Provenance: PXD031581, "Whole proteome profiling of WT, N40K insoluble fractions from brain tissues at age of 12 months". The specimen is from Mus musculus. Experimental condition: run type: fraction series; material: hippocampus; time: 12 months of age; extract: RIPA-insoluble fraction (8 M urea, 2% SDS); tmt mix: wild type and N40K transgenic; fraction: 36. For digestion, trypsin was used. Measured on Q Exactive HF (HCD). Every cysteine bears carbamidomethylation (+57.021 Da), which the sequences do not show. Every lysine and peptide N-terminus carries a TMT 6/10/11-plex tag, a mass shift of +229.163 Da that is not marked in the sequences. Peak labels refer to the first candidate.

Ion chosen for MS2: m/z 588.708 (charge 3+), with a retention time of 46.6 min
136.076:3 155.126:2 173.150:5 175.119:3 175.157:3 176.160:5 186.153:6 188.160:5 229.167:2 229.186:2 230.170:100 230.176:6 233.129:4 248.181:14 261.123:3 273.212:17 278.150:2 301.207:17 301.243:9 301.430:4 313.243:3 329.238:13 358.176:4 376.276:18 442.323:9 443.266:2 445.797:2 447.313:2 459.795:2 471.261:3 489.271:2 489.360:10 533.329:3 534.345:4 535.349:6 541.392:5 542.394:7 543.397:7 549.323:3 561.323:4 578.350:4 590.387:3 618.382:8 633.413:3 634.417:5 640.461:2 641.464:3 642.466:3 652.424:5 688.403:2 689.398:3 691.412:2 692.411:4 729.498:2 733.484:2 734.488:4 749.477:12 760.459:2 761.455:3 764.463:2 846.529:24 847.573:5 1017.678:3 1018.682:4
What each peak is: 376.28 [y1+ +K], 489.36 [y2+ +L], 652.42 [y3+ +Y], 749.48 [y4+ +P], 846.53 [y5+ +P], 301.21 [b1+ +A], 561.32 [b3+ +PY], 459.80 [b4++ +K], 634.42 [y3-H2O+], 273.21 [a1+], 533.33 [a3+], 358.18 [internal-PPY], 471.26 [internal-PPYL], 618.38 [internal-PYK], 136.08 [immonium Y], 230.17 [whole tag]
What it could be: {"APYKPPYLK": 0.99}
Elemental formula: C78[13C]12H141N14[15N]3O18
Intensity explained: 54%
Cleavages seen: 7 of 8
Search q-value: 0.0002
Taxon: Mus musculus
Observed mass: 1763.102 Da
Order taken from the database: P2-Y3